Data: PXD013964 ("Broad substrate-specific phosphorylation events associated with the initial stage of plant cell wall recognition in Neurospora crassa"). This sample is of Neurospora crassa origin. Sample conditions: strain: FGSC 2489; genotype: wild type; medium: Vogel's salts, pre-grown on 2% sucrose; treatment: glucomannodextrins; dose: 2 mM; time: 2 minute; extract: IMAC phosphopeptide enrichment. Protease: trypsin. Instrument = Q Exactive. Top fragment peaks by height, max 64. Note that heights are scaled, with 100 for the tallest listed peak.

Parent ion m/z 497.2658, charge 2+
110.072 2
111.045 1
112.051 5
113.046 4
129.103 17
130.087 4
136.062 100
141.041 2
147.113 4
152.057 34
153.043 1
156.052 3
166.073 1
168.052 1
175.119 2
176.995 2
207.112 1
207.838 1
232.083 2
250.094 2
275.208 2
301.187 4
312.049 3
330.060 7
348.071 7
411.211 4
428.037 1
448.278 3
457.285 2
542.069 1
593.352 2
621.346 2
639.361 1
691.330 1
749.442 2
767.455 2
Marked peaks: y1 147.113; y2 275.208; y1-H2O 129.103; y1-NH3 130.087; b4-H3PO4 411.211; b6-H3PO4 621.346; b7-H3PO4 749.442; prec-H3PO4++ 448.278
Match: GRQS[Phospho]PLKK
ID confidence: 90%
Runners-up: none found
PTMs: phosphorylation on S4
Molecular formula: C39H73N14O14P
Monoisotopic mass: 992.5168 Da
Share of listed intensity explained: 17%
Protein match: J domain-containing protein (NCU05199, V5IMV3)
Residues: 620-627
Organism: Neurospora crassa
Neutral mass: 992.517 Da
Order not shown by the fragments: G1-L6